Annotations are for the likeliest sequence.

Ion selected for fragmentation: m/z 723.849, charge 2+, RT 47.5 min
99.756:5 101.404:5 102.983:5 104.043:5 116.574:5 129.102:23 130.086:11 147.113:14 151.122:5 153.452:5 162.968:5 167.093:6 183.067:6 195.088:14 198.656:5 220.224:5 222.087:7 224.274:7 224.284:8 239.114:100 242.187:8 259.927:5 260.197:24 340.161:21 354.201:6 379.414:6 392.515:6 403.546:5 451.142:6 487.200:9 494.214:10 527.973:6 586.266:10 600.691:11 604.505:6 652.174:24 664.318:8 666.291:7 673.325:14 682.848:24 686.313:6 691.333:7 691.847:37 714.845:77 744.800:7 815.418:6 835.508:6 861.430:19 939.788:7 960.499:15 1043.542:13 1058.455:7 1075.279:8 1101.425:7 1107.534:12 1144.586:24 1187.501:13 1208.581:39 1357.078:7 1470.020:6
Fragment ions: y1-H2O = 129.102; y1-NH3 = 130.086; y1 = 147.113; b2 = 239.114; y2-H2O = 242.187; y2 = 260.197; b3 = 340.161; b4 = 487.200; b9++ = 494.214; b5 = 586.266; y12-H2O++ = 664.318; y12++ = 673.325; prec-CH4SO++ = 691.847; prec-H2O++ = 714.845; y8 = 861.430; y9 = 960.499; y10-CH4SO = 1043.542; b10 = 1058.455; y10 = 1107.534; y11-CH4SO = 1144.586; b11 = 1187.501; y11 = 1208.581
Hits:
1) THTM(+15.99)VGNETAELK (near certain, 99%)
Molecular formula: C59H99N17O23S | Explained intensity: 65% | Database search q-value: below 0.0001 | Protein match: Kinesin-like protein Klp61F (Klp61F, P46863) | Location: 110-122 | Order taken from the database: G6-T9

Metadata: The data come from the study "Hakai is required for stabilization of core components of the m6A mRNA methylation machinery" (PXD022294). Source organism: Drosophila melanogaster. The sample: strain: S2R+; material: cells; genotype: control knockdown (lacZ dsRNA). The proteins were cleaved with trypsin. Acquired on Q Exactive Plus with HCD.